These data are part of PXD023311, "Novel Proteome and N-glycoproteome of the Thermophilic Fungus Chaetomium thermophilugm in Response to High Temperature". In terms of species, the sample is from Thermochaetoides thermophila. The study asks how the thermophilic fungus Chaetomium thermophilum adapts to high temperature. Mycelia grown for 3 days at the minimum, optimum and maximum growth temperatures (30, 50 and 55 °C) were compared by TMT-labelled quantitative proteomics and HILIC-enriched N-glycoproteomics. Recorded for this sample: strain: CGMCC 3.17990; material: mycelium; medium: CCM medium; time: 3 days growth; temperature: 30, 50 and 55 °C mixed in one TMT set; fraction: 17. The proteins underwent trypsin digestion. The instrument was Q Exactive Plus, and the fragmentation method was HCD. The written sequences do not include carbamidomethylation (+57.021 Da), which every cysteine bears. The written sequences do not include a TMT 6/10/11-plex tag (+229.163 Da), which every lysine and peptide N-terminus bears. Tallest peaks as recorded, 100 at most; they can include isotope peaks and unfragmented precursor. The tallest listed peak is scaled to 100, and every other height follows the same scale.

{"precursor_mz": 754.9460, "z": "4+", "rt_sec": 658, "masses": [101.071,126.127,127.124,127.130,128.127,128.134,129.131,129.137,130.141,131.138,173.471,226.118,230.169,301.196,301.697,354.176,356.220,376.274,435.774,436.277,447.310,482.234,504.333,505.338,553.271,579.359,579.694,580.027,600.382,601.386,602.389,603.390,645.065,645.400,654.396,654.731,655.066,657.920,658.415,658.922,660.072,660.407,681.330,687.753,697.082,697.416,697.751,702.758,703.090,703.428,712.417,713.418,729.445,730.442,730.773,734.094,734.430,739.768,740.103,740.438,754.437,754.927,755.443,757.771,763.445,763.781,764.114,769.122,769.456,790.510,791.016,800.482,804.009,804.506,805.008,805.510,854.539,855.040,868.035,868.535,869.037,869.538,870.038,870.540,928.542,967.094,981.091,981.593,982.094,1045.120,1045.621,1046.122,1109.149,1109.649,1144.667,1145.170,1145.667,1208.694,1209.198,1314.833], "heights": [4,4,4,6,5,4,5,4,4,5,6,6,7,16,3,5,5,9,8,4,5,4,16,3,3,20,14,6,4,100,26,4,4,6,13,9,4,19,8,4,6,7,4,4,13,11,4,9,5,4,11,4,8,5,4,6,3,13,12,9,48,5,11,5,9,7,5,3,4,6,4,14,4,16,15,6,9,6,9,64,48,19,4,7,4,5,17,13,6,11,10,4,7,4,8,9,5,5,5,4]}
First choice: AKPDSKPPVQPQQQAQPGAK - almost certain
Modifications: only the fixed ones | Precursor error: -3.0 ppm | Cleavages seen: 12 of 19 | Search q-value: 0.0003
Annotation: imm Q 101.071, tag reporter 126.127, tag reporter 127.124, tag reporter 127.130, tag reporter 128.127, tag reporter 128.134, tag reporter 129.131, tag reporter 129.137, tag reporter 130.141, tag reporter 131.138, int(QP) 226.118, whole tag 230.169, y4 2+ 301.196, y4 2+ 13C 301.697, int(QPQ) 354.176, y1 376.274, b4 2+ 435.774, b4 2+ 13C 436.277, y2 447.310, int(QPQQ) 482.234, y3 504.333, y3 13C 505.338, int(PQQQA) 553.271, b10 3+ 579.359, b10 3+ 13C 579.694, b10 3+ 13C2 580.027, y4 601.386, y4 13C 602.389, y4 13C2 603.390, b12 3+ 654.396, b12 3+ 13C 654.731, b12 3+ 13C2 655.066, b6 2+ 657.920, int(PQQQAQ) 681.330, b13 3+ 697.082, b13 3+ 13C 697.416, b13 3+ 13C2 697.751, y5-NH3 712.417, y5-NH3 13C 713.418, y5 729.445, y5 13C 730.442, b14 3+ 739.768, b14 3+ 13C 740.103, b14 3+ 13C2 740.438, b15 3+ 763.445, b15 3+ 13C 763.781, b15 3+ 13C2 764.114, y6 800.482, b9 2+ 804.506, b9 2+ 13C 805.008, b9 2+ 13C2 805.510, b10 2+ 868.535, b10 2+ 13C 869.037, b10 2+ 13C2 869.538, b10 2+ 13C3 870.038, y7 928.542, b12 2+ 981.091, b12 2+ 13C 981.593, b12 2+ 13C2 982.094, b13 2+ 1045.120, b13 2+ 13C 1045.621, b13 2+ 13C2 1046.122, b14 2+ 1109.149, b14 2+ 13C 1109.649, b15 2+ 1144.667, b15 2+ 13C 1145.170, b15 2+ 13C2 1145.667, b16 2+ 1208.694, b16 2+ 13C 1209.198, b6 1314.833